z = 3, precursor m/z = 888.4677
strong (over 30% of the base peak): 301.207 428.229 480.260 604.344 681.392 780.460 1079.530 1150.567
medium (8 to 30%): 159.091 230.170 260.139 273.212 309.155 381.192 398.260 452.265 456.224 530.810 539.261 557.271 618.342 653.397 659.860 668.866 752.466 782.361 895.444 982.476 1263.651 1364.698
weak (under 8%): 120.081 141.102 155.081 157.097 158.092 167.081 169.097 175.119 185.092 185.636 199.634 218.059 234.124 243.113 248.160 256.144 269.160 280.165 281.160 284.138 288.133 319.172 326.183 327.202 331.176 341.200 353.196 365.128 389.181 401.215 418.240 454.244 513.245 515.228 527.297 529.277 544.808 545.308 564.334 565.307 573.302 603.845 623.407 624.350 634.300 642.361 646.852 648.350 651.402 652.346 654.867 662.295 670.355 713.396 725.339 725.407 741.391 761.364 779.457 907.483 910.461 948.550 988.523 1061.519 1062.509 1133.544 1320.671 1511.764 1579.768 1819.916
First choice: [TMT6plex]-APPWVPAM[Oxidation]GFTLAPSLGC[Carbamidomethyl]FVGSR [0.90]
PTMs: a TMT 6/10/11-plex tag on the N-terminus, oxidation on M8 and carbamidomethylation on C18; Formula: C120[13C]4H188N29[15N]O31S2; Calculated monoisotopic mass: 2662.3603 Da; Error: +7.9 ppm; Explained intensity: 62%; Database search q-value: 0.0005; From protein: Translocator protein (TSPO, P30536); Protein's organism: Homo sapiens; Measured neutral mass: 2662.381 Da
Peak labels:
120.081: imm. F
141.102: int(PA-CO)
157.097: int(VG)
158.092: y1-NH3
159.091: imm. W
167.081: int(PS-H2O)
169.097: int(PA)
175.119: y1
185.092: int(PS)
218.059: int(GC[Carbamidomethyl])
230.170: tag ion
256.144: int(PW-CO)
273.212: a1
284.138: int(PW)
301.207: b1
319.172: y3
365.128: int(GC[Carbamidomethyl]F)
381.192: int(PPW)
398.260: b2
401.215: y4-NH3
418.240: y4
454.244: int(WVPA)
480.260: int(PPWV)
515.228: int(PSLGC[Carbamidomethyl])
565.307: y5
648.350: int(PPWVPA)
653.397: a4
662.295: int(PSLGC[Carbamidomethyl]F)
681.392: b4
725.339: y6
752.466: a5
780.460: b5
782.361: y7
895.444: y8
948.550: b7
982.476: y9
1061.519: y10-H2O
1062.509: y10-NH3
1079.530: y10
1150.567: y11
1263.651: y12
1364.698: y13
1511.764: y14
1819.916: y18-CH4SO

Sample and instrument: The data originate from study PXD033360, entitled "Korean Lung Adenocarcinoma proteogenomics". Sample species: Homo sapiens. Proteogenomic study of lung adenocarcinoma in never-smokers lacking EGFR and ALK alterations, integrating genome, transcriptome and TMT-based proteome and phosphoproteome of tumors and adjacent normal tissue. Tumors were classified into proliferation, immune, angiogenesis and metabolism subgroups with distinct outcomes. Each run is one high-pH fraction of a TMT 10-plex set mixing several patients' samples. Experimental condition: material: lung tissue; clinical group: never-smoker lung adenocarcinoma without EGFR or ALK alteration; extract: tryptic peptides, high-pH reversed-phase fraction, global proteome; fraction: 2. Peptides were produced with trypsin as the protease. How were the spectra acquired? On Q Exactive, using HCD.